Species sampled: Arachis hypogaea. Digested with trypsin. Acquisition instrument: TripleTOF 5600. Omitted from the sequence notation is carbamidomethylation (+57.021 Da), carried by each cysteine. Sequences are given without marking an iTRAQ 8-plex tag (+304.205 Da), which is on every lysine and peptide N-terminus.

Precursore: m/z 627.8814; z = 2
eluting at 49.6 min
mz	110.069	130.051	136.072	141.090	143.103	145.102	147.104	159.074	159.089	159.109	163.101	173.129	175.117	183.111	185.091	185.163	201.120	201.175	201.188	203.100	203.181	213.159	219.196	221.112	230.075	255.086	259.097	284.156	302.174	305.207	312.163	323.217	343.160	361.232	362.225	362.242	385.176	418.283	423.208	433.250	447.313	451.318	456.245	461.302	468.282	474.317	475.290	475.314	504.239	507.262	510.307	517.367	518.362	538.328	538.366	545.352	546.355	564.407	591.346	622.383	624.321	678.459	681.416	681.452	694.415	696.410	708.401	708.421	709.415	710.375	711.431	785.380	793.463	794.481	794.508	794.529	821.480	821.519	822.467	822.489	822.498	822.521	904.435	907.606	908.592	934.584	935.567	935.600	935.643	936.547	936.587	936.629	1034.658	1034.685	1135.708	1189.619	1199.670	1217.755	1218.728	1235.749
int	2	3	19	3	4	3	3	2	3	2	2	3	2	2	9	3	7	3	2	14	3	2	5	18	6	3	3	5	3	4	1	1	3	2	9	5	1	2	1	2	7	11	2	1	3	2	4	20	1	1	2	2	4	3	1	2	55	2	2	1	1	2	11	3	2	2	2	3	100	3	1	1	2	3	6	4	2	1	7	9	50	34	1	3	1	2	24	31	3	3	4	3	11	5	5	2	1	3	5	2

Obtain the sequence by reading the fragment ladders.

With m/z 627.8814 and charge 2+, the precursor has a neutral mass of 1253.748 Da.

b ions: N-terminus first, starting mass one proton (1.007):
b2 475.314: +474.307 = maybe A + V, or G + L/I, after taking off the terminal +304.21; order not shown
b3 546.355: +71.041 = A
b4 709.415: +163.060 = Y
b5 822.498: +113.083 = L/I
b6 935.600: +113.102 = L/I
b7 1034.658: +99.058 = V
b8 1135.708: +101.050 = T
MH+ less water exceeds the last b ion by 101.04, corresponding to T

Reading, N- to C-terminus: [474.307]AYLLVTT (unresolved stretches are given as masses). L is written for L/I.

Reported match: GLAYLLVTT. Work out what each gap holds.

474.307 Da is (itraq8)-GL, whose residues add up to 474.311.
Its calculated mass is 1253.754 Da, and the precursor gives 1253.748.

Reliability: 95%
Assigned peaks: 185.16 = internal LV-CO, 203.10 = y2-H2O, 213.16 = internal LV, 221.11 = y2, 302.17 = y3-H2O, 475.31 = b2, 518.36 = a3, 546.36 = b3, 709.42 = b4, 794.51 = a5, 822.50 = b5, 935.60 = b6, 1034.66 = b7, 1135.71 = b8